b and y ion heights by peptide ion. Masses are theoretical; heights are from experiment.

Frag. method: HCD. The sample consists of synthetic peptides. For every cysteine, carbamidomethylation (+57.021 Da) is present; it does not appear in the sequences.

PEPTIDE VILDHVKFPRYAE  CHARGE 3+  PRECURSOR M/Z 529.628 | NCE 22
1. 148.060; 30 "y1"
2. 213.160; 150 "b2"
3. 476.784; 20 "b8++"
4. 573.806; 40 "y9++"
5. 631.320; 60 "y10++"
6. 635.315; 30 "y5"
7. 687.862; 999 "y11++"
8. 720.411; 20 "b12++"
9. 744.404; 200 "y12++"
10. 782.383; 20 "y6"

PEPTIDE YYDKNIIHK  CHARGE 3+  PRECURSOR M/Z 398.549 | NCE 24
1. 147.113; 150 "y1"
2. 255.674; 20 "y4++"
3. 284.172; 120 "y2"
4. 312.695; 20 "y5++"
5. 327.134; 40 "b2"
6. 376.742; 110 "y6++"
7. 397.256; 150 "y3"
8. 434.256; 470 "y7++"
9. 442.161; 20 "b3"
10. 510.340; 50 "y4"
11. 515.788; 999 "y8++"
12. 524.267; 30 "b8++"
13. 570.256; 30 "b4"
14. 624.383; 90 "y5"
15. 684.299; 60 "b5"
16. 752.478; 20 "y6"
17. 797.383; 50 "b6"
18. 910.467; 10 "b7"

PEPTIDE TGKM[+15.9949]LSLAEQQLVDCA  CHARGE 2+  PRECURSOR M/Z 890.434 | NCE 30
1. 159.076; 40 "b2"
2. 250.086; 999 "y2"
3. 287.171; 130 "b3"
4. 365.113; 689 "y3"
5. 409.726; 10 "b8++"
6. 434.207; 90 "b4"
7. 464.181; 210 "y4"
8. 474.247; 70 "b9++"
9. 538.276; 190 "b10++"
10. 547.291; 480 "b5"
11. 577.265; 180 "y5"
12. 602.306; 569 "b11++"
13. 634.323; 220 "b6"
14. 658.848; 250 "b12++"
15. 705.324; 100 "y6"
16. 708.382; 40 "b13++"
17. 747.407; 330 "b7"
18. 765.895; 60 "b14++"
19. 818.444; 250 "b8"
20. 833.382; 50 "y7"
21. 947.487; 210 "b9"
22. 962.425; 20 "y8"
23. 1033.462; 30 "y9"
24. 1075.545; 170 "b10"
25. 1146.546; 20 "y10"
26. 1203.604; 190 "b11"
27. 1316.688; 160 "b12"
28. 1415.756; 150 "b13"
29. 1530.783; 90 "b14"

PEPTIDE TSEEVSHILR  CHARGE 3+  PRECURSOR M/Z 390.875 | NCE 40
1. 175.119; 739 "y1"
2. 189.087; 699 "b2"
3. 269.677; 450 "y4++"
4. 288.203; 480 "y2"
5. 313.193; 240 "y5++"
6. 401.287; 769 "y3"
7. 538.346; 370 "y4"
8. 625.378; 999 "y5"
9. 724.446; 320 "y6"
10. 853.489; 250 "y7"

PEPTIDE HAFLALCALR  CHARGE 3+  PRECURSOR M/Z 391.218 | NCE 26
1. 175.119; 150 "y1"
2. 209.103; 170 "b2"
3. 260.139; 90 "y4++"
4. 288.203; 100 "y2"
5. 316.681; 30 "y5++"
6. 356.172; 170 "b3"
7. 359.240; 380 "y3"
8. 469.256; 300 "b4"
9. 519.271; 999 "y4"
10. 540.293; 649 "b5"
11. 632.355; 240 "y5"
12. 653.377; 100 "b6"
13. 703.392; 30 "y6"